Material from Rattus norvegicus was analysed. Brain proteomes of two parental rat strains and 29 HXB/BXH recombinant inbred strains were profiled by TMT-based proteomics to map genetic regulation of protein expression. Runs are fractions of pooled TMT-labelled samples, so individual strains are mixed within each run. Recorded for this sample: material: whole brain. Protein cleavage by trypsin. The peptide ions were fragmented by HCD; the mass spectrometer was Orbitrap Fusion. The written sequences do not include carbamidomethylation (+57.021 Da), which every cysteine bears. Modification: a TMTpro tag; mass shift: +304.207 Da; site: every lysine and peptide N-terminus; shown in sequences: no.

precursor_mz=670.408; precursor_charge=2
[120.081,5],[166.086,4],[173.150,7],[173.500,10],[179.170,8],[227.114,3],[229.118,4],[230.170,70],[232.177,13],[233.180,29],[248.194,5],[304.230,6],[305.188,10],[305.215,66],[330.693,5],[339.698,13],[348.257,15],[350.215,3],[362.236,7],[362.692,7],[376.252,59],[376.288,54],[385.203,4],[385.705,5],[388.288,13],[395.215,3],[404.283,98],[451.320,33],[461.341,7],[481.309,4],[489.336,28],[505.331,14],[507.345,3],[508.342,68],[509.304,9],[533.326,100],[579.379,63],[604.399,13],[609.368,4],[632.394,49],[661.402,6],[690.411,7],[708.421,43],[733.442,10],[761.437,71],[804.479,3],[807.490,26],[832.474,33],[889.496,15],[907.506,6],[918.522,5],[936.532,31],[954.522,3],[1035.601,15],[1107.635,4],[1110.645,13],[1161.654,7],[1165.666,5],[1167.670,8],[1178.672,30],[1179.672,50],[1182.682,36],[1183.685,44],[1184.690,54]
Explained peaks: 451.320 -> y1; 508.342 -> y2; 579.379 -> y3; 708.421 -> y4; 807.490 -> y5; 936.532 -> y6; 404.283 -> b1; 533.326 -> b2; 632.394 -> b3; 761.437 -> b4; 832.474 -> b5; 889.496 -> b6; 690.411 -> y4-H2O; 918.522 -> y6-H2O; 376.288 -> a1; 505.331 -> a2; 604.399 -> a3; 733.442 -> a4; 804.479 -> a5; 661.402 -> precursor-H2O 2+; 229.118 -> internal EV; 305.215 -> intact tag
Matches: {"VEVEAGK": "99%"}
Modifications: only the fixed ones | Share of listed intensity explained: 56% | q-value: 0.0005